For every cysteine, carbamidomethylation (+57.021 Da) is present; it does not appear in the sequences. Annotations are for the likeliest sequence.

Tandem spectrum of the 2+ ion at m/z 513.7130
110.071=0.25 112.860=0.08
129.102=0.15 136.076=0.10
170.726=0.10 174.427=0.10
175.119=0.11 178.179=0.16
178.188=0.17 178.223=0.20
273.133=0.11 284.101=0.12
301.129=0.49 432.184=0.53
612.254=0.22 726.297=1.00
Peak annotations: 175.119 y1 +R, 612.254 y4 +NCY, 726.297 y5 +N, 432.184 y6++ +H, 301.129 b2 +YH, 273.133 a2, 110.071 imm H, 136.076 imm Y
Putative peptide: YHNNCYR
How sure: almost certain, 99%
Close rivals: -
Mods: only the fixed ones; Formula: C43H59N15O13S; Monoisotopic mass: 1025.4137 Da; Error: -2.2 ppm; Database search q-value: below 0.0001; From protein: Sodium- and chloride-dependent GABA transporter 2 (SLC6A13, Q9NSD5); Protein positions: 306-312; Species: Homo sapiens

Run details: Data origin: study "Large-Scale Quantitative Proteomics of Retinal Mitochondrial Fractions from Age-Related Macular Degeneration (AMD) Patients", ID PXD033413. This sample is of Homo sapiens origin. Label-free quantitative proteomics of organelle (mitochondria)-enriched fractions of retinal pigment epithelium from human donor eyes, comparing donors without AMD (Minnesota Grading System stage 1) with donors with early AMD (stage 2). The aim is to find dysregulation of the RPE mitochondrial proteome during the transition from healthy aging to early AMD. Sample conditions: material: retinal pigment epithelium, organelle-enriched fraction; clinical group: no AMD (Minnesota Grading System stage 1). Proteins were proteolysed with trypsin. Mass spectrometer used: Orbitrap Fusion Lumos.